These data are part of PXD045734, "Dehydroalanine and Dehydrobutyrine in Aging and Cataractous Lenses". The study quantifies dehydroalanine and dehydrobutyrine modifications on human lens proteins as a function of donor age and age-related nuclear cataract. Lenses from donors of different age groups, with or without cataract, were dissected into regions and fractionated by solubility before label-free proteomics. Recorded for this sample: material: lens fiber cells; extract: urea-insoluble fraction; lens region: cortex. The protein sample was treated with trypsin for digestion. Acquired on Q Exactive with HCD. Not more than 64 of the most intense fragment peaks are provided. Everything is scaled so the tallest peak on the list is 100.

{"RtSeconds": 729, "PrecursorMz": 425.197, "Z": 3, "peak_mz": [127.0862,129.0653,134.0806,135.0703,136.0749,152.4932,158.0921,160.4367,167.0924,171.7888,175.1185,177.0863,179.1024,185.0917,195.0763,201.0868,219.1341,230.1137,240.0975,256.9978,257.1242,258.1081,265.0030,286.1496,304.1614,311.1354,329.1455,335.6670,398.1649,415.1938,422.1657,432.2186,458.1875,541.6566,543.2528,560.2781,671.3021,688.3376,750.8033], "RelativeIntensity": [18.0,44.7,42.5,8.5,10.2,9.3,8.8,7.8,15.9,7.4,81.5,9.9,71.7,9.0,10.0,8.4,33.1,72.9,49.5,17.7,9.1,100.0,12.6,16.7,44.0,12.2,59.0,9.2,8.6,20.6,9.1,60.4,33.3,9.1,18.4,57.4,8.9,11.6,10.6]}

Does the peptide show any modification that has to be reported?
Yes, report carbamidomethylation on the N-terminus.

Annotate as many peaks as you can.
- y_1 +R, 175.1185
- y_2 +E, 304.1614
- y_3 +Q, 432.2186
- y_4 +Q, 560.2781
- y_5 +Q, 688.3376
- b_1 +[Carbamidomethyl]-A, 129.0653
- b_2 +E, 258.1081
- b_3 +A, 329.1455
- b_4 +E, 458.1875
- y_1-NH3, 158.0921
- y_2-H2O, 286.1496
- y_3-NH3, 415.1938
- y_4-NH3, 543.2528
- y_5-H2O++, 335.6670
- b_2-H2O, 240.0975
- b_3-H2O, 311.1354
- a_2, 230.1137
- internal EA, 201.0868
- internal QQ, 257.1242

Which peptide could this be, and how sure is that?
- [Carbamidomethyl]-AEAEQQQQER (0.85)
- AE[Carbamidomethyl]AEQQQQER (0.05)

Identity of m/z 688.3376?
mz=688.3376; ion=y_5; description=the last 5 residues (QQQER), charge 1+